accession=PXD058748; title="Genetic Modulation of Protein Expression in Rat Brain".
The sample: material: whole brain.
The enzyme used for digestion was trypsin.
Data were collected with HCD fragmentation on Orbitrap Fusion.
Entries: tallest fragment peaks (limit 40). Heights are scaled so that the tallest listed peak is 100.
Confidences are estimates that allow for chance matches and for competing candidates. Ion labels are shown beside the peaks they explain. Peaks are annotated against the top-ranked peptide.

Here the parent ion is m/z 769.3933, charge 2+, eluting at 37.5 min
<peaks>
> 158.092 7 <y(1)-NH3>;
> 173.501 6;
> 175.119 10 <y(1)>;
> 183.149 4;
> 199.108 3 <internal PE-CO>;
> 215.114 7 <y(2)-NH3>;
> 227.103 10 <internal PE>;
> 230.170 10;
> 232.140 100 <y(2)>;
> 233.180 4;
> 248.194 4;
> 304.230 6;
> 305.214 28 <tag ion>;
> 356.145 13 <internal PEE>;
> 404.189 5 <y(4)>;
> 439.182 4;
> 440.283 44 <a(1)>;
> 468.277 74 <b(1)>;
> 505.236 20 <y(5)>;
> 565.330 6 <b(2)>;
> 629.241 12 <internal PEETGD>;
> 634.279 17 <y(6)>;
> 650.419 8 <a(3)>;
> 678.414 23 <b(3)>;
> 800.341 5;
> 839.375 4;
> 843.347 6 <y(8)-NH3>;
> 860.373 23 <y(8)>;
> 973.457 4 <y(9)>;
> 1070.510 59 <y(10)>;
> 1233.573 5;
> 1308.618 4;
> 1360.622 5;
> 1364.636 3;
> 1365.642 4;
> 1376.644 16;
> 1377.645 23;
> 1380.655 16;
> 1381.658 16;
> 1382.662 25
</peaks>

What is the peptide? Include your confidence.
[+304.2071]-YPLPEETGDGR
Confidence: almost certain, 99%
Alternatives: none

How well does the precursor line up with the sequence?
The calculated m/z comes out at 769.3945, for an error of -1.6 ppm.